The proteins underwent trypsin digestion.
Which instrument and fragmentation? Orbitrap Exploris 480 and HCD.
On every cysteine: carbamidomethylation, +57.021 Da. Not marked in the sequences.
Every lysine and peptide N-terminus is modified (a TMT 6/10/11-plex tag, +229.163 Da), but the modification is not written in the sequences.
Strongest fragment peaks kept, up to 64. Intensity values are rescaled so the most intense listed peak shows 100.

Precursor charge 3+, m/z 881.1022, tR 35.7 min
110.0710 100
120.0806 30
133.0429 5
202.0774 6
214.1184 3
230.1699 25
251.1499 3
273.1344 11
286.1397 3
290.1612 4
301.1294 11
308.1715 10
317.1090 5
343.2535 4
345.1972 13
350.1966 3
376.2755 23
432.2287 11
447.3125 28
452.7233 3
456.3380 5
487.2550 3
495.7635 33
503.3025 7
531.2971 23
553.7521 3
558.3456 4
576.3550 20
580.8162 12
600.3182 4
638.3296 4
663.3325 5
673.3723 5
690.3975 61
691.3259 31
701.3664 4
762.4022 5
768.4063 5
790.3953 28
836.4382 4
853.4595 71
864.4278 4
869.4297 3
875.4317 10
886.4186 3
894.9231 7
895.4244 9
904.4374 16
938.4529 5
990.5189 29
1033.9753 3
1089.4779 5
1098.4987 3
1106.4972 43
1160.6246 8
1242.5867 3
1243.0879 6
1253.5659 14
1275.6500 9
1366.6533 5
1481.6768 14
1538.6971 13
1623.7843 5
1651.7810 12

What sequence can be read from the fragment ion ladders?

Since the precursor at m/z 881.1022 has charge 3+, its neutral mass is 2640.285 Da.

y ions, from the C-terminus, starting at water plus a proton (19.018):
y1 376.2755: +357.2577 = K(+229.16)
y2 447.3125: +71.0370 = A
y3 576.3550: +129.0425 = E
y4 690.3975: +114.0425 = N
y5 853.4595: +163.0620 = Y
y6 990.5189: +137.0594 = H
y8 1160.6246: +170.1057 = perhaps A + V, or G + L/I (order unknown)
y9 1275.6500: +115.0254 = possibly D
The whole peptide (MH+) lies 1365.64 above the last y ion, matching residues not identified by this step

b series read N-terminus first; origin at a proton (1.007):
b1 345.1972: +344.1899 = D with the terminal +229.16
b2 432.2287: +87.0315 = S
b3 531.2971: +99.0684 = V
b4 691.3259: +160.0288 = C(+57.02)
b5 790.3953: +99.0694 = V
b6 904.4374: +114.0421 = N
b8 1106.4972: +202.0598 = perhaps A + M, or D + S (order unknown)
b9 1253.5659: +147.0687 = F
b10 1366.6533: +113.0874 = L/I
b11 1481.6768: +115.0235 = possibly D
b12 1538.6971: +57.0203 = G
b13 1651.7810: +113.0839 = L/I

Result: DSVCVN<gap 202.0598>FL<gap 115.0235>GLHYNEAK, incomplete where a mass is shown. L stands for leucine or isoleucine, which have the same mass.

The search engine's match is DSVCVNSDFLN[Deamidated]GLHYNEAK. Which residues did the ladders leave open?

SD accounts for the 202.0598 gap (calc. 202.059).
N[Deamidated] accounts for the 115.0235 gap (calc. 115.027).
Whole peptide: calculated 2640.290 Da, measured 2640.285.

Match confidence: 0.99
Fragment annotation: imm(H) = 110.0710, imm(F) = 120.0806, imm(C(cam)) = 133.0429, internal-VN = 214.1184, whole tag = 230.1699, internal-LH = 251.1499, internal-HY-28 = 273.1344, internal-LN[Deamidated]G = 286.1397, internal-HY = 301.1294, internal-GLH = 308.1715, internal-NSD = 317.1090, b1 = 345.1972, y1 = 376.2755, b2 = 432.2287, y2 = 447.3125, y6-17(2+) = 487.2550, y6(2+) = 495.7635, a3 = 503.3025, b3 = 531.2971, y3-18 = 558.3456, y3 = 576.3550, y8(2+) = 580.8162, y9(2+) = 638.3296, a4 = 663.3325, y4-17 = 673.3723, y4 = 690.3975, b4 = 691.3259, a5 = 762.4022, y11(2+) = 768.4063, b5 = 790.3953, y5-17 = 836.4382, y5 = 853.4595, y13(2+) = 869.4297, parent-17(3+) = 875.4317, b14(2+) = 894.9231, b14(2+) M+1 = 895.4244, b6 = 904.4374, y6 = 990.5189, b8-17 = 1089.4779, b8 = 1106.4972, y8 = 1160.6246, b9 = 1253.5659, y9 = 1275.6500, b10 = 1366.6533, b11 = 1481.6768, b12 = 1538.6971, a13 = 1623.7843, b13 = 1651.7810